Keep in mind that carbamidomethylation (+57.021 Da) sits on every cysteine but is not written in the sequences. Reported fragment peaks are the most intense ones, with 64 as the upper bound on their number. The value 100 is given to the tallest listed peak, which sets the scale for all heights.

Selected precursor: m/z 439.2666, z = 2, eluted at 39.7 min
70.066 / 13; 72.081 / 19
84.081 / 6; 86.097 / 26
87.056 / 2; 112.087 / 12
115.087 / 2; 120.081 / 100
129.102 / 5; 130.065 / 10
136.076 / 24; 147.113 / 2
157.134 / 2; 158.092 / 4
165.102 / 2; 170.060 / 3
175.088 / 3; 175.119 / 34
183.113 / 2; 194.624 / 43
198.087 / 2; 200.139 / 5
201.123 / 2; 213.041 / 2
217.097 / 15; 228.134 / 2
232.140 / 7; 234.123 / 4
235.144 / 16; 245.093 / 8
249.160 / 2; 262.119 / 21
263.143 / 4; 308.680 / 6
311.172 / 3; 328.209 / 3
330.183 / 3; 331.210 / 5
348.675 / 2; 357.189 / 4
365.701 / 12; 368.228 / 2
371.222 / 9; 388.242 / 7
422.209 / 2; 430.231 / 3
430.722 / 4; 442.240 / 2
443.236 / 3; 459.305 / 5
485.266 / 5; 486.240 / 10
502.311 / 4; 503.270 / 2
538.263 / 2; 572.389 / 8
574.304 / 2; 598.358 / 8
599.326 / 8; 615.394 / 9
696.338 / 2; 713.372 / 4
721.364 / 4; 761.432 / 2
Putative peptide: VYLK(+43.01)GVR
Confidence in the match: 70%
Not ruled out: (+43.01)-VYLKGVR [10%]
Precursor neutral mass: 876.519 Da
Fragment matches under the best match: 72.081 immonium V, 86.097 immonium L/I, 112.087 immonium R-NH3, 136.076 immonium Y, 158.092 y1-NH3, 175.119 y1, 235.144 a2, 263.143 b2, 331.210 y3, 502.311 y4, 598.358 y5-NH3, 615.394 y5, 761.432 y6-NH3

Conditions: The sample was obtained from Dreissena polymorpha. Digestion was done with trypsin. Acquisition was done on Q Exactive HF.